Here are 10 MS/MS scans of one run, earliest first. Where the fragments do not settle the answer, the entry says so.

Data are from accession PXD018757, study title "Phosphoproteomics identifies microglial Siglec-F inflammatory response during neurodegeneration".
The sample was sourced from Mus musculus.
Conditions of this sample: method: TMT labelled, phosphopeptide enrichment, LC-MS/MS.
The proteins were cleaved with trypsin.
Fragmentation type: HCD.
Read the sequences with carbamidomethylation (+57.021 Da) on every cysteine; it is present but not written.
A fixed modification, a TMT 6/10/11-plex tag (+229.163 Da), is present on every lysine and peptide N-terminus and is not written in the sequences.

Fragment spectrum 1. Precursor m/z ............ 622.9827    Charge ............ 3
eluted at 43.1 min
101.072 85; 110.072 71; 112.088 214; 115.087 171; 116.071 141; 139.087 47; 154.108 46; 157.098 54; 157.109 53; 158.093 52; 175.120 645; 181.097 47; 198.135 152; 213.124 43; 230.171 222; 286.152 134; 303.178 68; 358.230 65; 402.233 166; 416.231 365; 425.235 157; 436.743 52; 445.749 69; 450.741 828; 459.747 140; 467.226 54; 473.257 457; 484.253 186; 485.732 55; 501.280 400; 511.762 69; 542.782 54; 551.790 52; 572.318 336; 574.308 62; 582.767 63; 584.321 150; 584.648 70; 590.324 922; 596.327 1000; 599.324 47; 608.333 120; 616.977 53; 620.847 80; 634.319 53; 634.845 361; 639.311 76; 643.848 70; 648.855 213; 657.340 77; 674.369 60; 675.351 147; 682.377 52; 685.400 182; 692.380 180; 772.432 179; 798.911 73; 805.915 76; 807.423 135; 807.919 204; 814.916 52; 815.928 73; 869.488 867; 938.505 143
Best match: QDTTRS(ph)PSLAPTQR (prob. 99%)
From protein: Tensin-2 (Tns2, Q8CGB6)
Residues: 926-939
Ion assignments: prec-H3PO4+++ at 590.324 | y8 at 869.488 | b6-H3PO4++ at 450.741 | y1 at 175.120 | b2 at 473.257 | y4 at 501.280 | b5++ at 416.231 | b10-H3PO4++ at 634.845 | y5 at 572.318 | cleaved tag at 230.171 | immonium R-NH3 at 112.088 | y12-H3PO4++ at 648.855 | y4-NH3 at 484.253 | y6 at 685.400 | y7 at 772.432 | b4 at 675.351 | y9-H3PO4 at 938.505 | y2-NH3 at 286.152 | immonium Q at 101.072 | b4-H2O at 657.340 | b9-H2O++ at 639.311 | y2 at 303.178 | b1 at 358.230 | b8-H2O++ at 582.767 | b3 at 574.308 | b8-H3PO4++ at 542.782 | y1-H2O at 157.109 | prec-H2O+++ at 616.977 | y1-NH3 at 158.093 | b9-H3PO4++ at 599.324

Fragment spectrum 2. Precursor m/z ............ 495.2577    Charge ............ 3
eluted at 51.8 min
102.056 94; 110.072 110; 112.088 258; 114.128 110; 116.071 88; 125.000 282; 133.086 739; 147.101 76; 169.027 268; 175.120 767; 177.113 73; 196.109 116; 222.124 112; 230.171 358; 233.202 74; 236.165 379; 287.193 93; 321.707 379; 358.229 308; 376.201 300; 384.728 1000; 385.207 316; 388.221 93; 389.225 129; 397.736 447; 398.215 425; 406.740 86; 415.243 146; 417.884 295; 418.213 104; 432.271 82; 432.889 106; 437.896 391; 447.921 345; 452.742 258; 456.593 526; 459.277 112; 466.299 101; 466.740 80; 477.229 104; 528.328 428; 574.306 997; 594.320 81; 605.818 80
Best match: GATDTS(ph)PLTRR (prob. 80%); else GATDT(ph)SPLTRR (prob. 20%)
From protein: Kinesin-like protein KIF21B (Kif21b, Q9QXL1)
Residues: 1212-1222
Ion assignments (best match): b4 at 574.306 | y1 at 175.120 | y4-NH3 at 528.328 | y5++ at 321.707 | cleaved tag at 230.171 | b2 at 358.229 | immonium R-NH3 at 112.088 | y3-NH3 at 415.243 | b3 at 459.277 | b1 at 287.193 | y7-H3PO4++ at 406.740 | y3 at 432.271

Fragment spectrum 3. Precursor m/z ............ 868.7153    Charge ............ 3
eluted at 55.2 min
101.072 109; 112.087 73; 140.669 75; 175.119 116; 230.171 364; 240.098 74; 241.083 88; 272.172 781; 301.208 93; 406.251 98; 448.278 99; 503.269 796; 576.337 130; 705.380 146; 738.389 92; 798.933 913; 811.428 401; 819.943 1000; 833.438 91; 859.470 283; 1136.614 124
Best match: AFQEQGQGQEQSEPGM(ox)SST(ph)PR (prob. 60%); else AFQEQGQGQEQSEPGM(ox)S(ph)STPR (prob. 15%); else AFQEQGQGQEQSEPGM(ox)SS(ph)TPR (prob. 10%); else AFQEQGQGQEQS(ph)EPGM(ox)SSTPR (prob. 5%)
From protein: Protein phosphatase Slingshot homolog 3 (Ssh3, Q8K330)
Residues: 610-630
Ion assignments (best match): y2 at 272.172 | cleaved tag at 230.171 | b4 at 705.380 | b3 at 576.337 | y1 at 175.119 | immonium Q at 101.072 | b2 at 448.278 | b1 at 301.208 | b5 at 833.438 | immonium R-NH3 at 112.087

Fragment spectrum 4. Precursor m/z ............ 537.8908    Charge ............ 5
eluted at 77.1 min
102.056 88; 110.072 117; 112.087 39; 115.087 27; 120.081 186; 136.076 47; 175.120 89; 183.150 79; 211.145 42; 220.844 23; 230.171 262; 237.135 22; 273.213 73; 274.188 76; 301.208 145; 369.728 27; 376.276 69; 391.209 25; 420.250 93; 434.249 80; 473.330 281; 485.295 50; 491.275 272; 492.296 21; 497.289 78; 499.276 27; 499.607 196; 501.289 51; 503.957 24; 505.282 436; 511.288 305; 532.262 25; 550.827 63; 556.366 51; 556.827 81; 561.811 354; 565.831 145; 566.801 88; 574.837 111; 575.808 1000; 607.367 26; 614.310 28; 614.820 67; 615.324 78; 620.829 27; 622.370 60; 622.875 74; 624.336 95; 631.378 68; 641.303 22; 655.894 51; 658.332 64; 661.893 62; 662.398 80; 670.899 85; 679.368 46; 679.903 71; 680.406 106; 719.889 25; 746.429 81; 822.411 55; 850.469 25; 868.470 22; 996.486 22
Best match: APSPREPGEPPLFSRPST(ph)PK (prob. 80%); else APSPREPGEPPLFS(ph)RPSTPK (prob. 10%); else APSPREPGEPPLFSRPS(ph)TPK (prob. 10%)
From protein: Striated muscle-specific serine/threonine-protein kinase (Speg, Q62407)
Residues: 529-548
Ion assignments (best match): b9++ at 575.808 | b8++ at 511.288 | y2 at 473.330 | cleaved tag at 230.171 | immonium F at 120.081 | b1 at 301.208 | y8-H3PO4++ at 565.831 | b10++ at 624.336 | b9-H2O++ at 566.801 | immonium E at 102.056 | y10-H3PO4++ at 670.899 | b6++ at 434.249 | internal-PL-CO at 183.150 | b10-H2O++ at 615.324 | y9-H3PO4++ isotope at 622.875 | a1 at 273.213 | y1 at 376.276 | y8++ at 614.820 | y9-H3PO4++ at 622.370 | y3-H3PO4 at 556.366 | b3 at 485.295 | internal-PL at 211.145 | immonium R-NH3 at 112.087 | b5++ at 369.728 | internal-FSR at 391.209 | b6-NH3 at 850.469 | y10++ at 719.889 | y7-H3PO4++ at 492.296

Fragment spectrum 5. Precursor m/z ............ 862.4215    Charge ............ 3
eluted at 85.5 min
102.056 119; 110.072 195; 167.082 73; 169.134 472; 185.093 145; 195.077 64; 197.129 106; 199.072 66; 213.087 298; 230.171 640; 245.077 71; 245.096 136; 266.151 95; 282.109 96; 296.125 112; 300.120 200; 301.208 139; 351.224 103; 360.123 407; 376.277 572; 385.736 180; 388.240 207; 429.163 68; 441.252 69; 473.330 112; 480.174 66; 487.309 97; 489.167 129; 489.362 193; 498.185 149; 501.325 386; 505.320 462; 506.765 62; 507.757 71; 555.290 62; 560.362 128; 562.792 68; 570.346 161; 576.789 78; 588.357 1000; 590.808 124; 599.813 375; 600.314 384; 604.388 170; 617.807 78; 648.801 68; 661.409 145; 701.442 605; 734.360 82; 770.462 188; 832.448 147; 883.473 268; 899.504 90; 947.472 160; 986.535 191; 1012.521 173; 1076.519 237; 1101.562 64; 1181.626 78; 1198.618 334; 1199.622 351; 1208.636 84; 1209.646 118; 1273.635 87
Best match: RVSS(ph)DEEHTVDSCIGDIK (prob. 60%); else RVS(ph)SDEEHTVDSCIGDIK (prob. 25%)
From protein: Ubiquitin carboxyl-terminal hydrolase 34 (Usp34, Q6ZQ93)
Residues: 3393-3410
Ion assignments (best match): cleaved tag at 230.171 | y1 at 376.277 | immonium H at 110.072 | y2 at 489.362 | y3 at 604.388 | y4 at 661.409 | immonium E at 102.056 | b7-H3PO4++ at 507.757

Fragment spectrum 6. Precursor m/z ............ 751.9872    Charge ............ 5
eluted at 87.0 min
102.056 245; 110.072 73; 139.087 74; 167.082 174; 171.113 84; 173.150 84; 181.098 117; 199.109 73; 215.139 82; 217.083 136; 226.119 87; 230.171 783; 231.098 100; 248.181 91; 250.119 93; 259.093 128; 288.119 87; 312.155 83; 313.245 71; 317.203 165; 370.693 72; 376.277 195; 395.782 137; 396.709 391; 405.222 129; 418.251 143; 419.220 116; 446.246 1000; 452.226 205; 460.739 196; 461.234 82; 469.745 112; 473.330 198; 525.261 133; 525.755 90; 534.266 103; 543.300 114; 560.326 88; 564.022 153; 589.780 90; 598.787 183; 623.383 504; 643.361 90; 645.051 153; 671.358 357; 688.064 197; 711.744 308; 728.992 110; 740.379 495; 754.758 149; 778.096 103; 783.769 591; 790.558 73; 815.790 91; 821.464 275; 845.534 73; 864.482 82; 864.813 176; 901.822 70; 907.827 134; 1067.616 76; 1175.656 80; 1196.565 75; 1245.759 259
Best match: SEPQS(ph)PTEELSEAENESKPQTEGKK (prob. 99%)
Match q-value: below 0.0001
From protein: Sorting nexin-19 (Snx19, Q6P4T1)
Residues: 700-724
Ion assignments: b2 at 446.246 | cleaved tag at 230.171 | y15+++ at 783.769 | y7++ at 623.383 | b5-H3PO4 at 740.379 | b4 at 671.358 | y13+++ at 711.744 | y16+++ at 821.464 | y7 at 1245.759 | immonium E at 102.056 | y12+++ at 688.064 | y1 at 376.277 | y17+++ isotope at 864.813 | b1 at 317.203 | y9+++ at 564.022 | y11+++ at 645.051 | y14+++ at 754.758 | a2 at 418.251 | y3++ at 395.782 | internal-SE at 217.083 | internal-EE at 259.093 | internal-PT-H2O at 181.098 | b3 at 543.300 | internal-TE at 231.098 | a4 at 643.361 | internal-SEA at 288.119 | internal-PQ at 226.119 | internal-PT-CO at 171.113 | y17+++ at 864.482 | b9-H3PO4 at 1196.565 | y9++ at 845.534 | internal-PT at 199.109 | y3 at 790.558

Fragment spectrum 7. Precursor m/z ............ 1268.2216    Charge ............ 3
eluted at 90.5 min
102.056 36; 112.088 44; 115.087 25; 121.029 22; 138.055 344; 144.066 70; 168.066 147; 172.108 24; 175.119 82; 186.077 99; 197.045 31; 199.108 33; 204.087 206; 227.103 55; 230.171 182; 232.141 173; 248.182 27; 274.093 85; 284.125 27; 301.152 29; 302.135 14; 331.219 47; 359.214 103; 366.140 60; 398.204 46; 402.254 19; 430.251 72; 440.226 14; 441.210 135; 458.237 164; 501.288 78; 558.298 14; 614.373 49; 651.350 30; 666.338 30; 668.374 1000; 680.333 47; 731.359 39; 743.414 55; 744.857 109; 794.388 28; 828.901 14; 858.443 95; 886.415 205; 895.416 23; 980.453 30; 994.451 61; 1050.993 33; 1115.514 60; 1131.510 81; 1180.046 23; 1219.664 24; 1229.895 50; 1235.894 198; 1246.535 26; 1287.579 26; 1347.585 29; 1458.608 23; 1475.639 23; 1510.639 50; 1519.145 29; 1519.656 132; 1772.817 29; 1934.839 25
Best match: EAALEDRESEEVS(ph)DSELEQTDSCTDPLPEGR (prob. 90%); else EAALEDRESEEVSDS(ph)ELEQTDSCTDPLPEGR (prob. 10%)
From protein: Poly(A)-specific ribonuclease PARN (Parn, Q8VDG3)
Residues: 561-591
Ion assignments (best match): y6 at 668.374 | b14-H3PO4++ at 886.415 | cleaved tag at 230.171 | y2 at 232.141 | y4 at 458.237 | y4-NH3 at 441.210 | b11++ at 744.857 | b1 at 359.214 | b6 at 858.443 | y1 at 175.119 | y10 at 1131.510 | b3 at 501.288 | b2 at 430.251 | b16-H3PO4++ at 994.451 | b18-H3PO4++ at 1115.514 | internal-PE at 227.103 | b5 at 743.414 | b24++ at 1510.639 | b4 at 614.373 | b10++ at 680.333 | a1 at 331.219 | immonium R-NH3 at 112.088 | immonium E at 102.056 | internal-PE-CO at 199.108 | b17-H3PO4++ at 1050.993 | y6-NH3 at 651.350 | b25-H3PO4++ at 1519.145 | y12 at 1347.585 | b12++ at 794.388 | internal-PEG at 284.125 | b21-H3PO4++ at 1287.579 | y11 at 1246.535 | y13-NH3 at 1458.608 | y13 at 1475.639 | a2 at 402.254 | y4-H2O at 440.226 | b13-H3PO4++ at 828.901

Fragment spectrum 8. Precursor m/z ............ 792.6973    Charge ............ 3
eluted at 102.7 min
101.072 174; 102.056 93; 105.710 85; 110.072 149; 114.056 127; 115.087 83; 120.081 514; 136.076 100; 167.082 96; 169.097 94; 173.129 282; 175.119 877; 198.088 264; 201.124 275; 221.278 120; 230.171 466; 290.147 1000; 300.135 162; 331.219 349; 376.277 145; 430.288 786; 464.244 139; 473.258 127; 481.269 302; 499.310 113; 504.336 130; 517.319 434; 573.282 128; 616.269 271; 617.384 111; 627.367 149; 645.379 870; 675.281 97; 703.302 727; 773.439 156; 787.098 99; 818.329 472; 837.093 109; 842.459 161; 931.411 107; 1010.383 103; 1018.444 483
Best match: TVSQQS(ph)FDGVSLDSGGPDDR (prob. 99%)
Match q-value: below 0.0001
From protein: MKIAA4127 protein (Bltp3a, Q570Z6)
Residues: 1174-1193
Ion assignments: y2 at 290.147 | y1 at 175.119 | b4 at 645.379 | b2 at 430.288 | y7 at 703.302 | immonium F at 120.081 | y10 at 1018.444 | y8 at 818.329 | cleaved tag at 230.171 | b3 at 517.319 | b1 at 331.219 | internal-SL-CO at 173.129 | internal-SL at 201.124 | y6 at 616.269 | immonium Q at 101.072 | b6-H3PO4 at 842.459 | b5 at 773.439 | b4-H2O at 627.367 | b3-H2O at 499.310 | a4 at 617.384 | y9 at 931.411

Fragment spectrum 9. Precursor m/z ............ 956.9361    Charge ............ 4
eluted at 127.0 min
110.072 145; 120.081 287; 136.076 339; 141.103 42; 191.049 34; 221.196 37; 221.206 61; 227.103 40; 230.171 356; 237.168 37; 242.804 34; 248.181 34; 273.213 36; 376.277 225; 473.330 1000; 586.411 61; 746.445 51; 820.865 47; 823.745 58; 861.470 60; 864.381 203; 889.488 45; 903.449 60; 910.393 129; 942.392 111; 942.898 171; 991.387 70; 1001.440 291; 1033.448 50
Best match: ESESSDHPPM(ox)VS(ph)EEDISVGYSTFQDCLPK (prob. 80%)
Ion assignments: y2 at 473.330 | cleaved tag at 230.171 | immonium Y at 136.076 | b7 at 1001.440 | immonium F at 120.081 | y1 at 376.277 | b6 at 864.381 | b15-H3PO4++ isotope at 942.898 | immonium H at 110.072 | b15-H3PO4++ at 942.392 | b15++ at 991.387 | y3 at 586.411 | y5 at 861.470 | y4 at 746.445 | y2++ at 237.168

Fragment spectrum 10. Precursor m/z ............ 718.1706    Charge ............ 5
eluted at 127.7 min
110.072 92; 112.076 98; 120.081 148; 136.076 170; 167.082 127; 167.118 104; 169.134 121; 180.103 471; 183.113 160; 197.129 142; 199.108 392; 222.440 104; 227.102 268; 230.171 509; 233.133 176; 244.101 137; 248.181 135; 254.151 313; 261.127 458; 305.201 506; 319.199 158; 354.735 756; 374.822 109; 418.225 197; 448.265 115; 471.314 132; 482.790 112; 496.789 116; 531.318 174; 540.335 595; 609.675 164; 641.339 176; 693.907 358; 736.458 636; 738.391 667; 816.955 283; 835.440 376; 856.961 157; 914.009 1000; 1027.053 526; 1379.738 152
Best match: GALS(ph)PVLM(ox)LSAAPEPPPRPPPALS(ph)PPGPGSAPR (prob. 90%)
From protein: Tetratricopeptide repeat protein 9B (Ttc9b, Q9D6E4)
Residues: 4-36
Ion assignments: y19-H3PO4++ at 914.009 | y8 at 738.391 | b6-H3PO4 at 736.458 | b4-H3PO4 at 540.335 | y21-H3PO4++ at 1027.053 | cleaved tag at 230.171 | internal-LM(ox) at 261.127 | internal-PE-CO at 199.108 | y9 at 835.440 | y17-H3PO4++ at 816.955 | internal-PE at 227.102 | y9++ at 418.225 | internal-LM(ox)-CO at 233.133 | y7 at 641.339 | y15-H3PO4 at 1379.738 | internal-PV at 197.129 | b3 at 471.314 | internal-PV-CO at 169.134 | internal-PPPR at 448.265